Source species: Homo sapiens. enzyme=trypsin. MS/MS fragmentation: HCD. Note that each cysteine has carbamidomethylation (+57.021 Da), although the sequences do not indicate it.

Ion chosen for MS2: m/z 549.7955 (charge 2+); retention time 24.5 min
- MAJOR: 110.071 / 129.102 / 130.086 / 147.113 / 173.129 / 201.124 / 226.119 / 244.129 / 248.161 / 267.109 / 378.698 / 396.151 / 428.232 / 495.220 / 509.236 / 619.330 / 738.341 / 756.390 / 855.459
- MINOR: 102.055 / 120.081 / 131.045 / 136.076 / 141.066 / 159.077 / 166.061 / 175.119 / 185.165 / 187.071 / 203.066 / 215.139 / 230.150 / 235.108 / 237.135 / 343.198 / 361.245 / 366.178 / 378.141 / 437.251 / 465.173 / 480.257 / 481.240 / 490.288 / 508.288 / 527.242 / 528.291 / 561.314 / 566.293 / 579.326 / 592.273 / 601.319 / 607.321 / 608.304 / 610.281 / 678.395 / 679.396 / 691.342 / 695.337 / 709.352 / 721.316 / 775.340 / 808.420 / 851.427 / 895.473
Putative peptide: (carb)-SIVHEEITK [firm]
PTMs: carbamylation on the N-terminus; Chemical formula: C47H79N13O17; Monoisotopic mass: 1097.5717 Da; Mass error: +4.3 ppm; Explained intensity: 70%; Source protein: Titin (TTN, Q8WZ42); Position in protein: 33946-33954; Measured neutral mass: 1097.576 Da; Residues the ladder does not order: none
Peaks accounted for: 756.390 y6, 226.119 b2-H2O, 110.071 immonium H, 378.698 y6 2+, 248.161 y2, 147.113 y1, 855.459 y7, 129.102 y1-H2O, 619.330 y5, 130.086 y1-NH3, 738.341 b6, 509.236 internal-HEEI, 396.151 internal-HEE, 244.129 b2, 428.232 y7 2+, 267.109 internal-HE, 495.220 internal-VHEE, 490.288 y4, 237.135 y4-NH3 2+, 378.141 internal-HEE-H2O, 230.150 y2-H2O, 480.257 b4, 361.245 y3, 366.178 internal-VHE, 131.045 b1, 601.319 y5-H2O, 343.198 b3, 102.055 immonium E, 851.427 b7, 215.139 internal-IT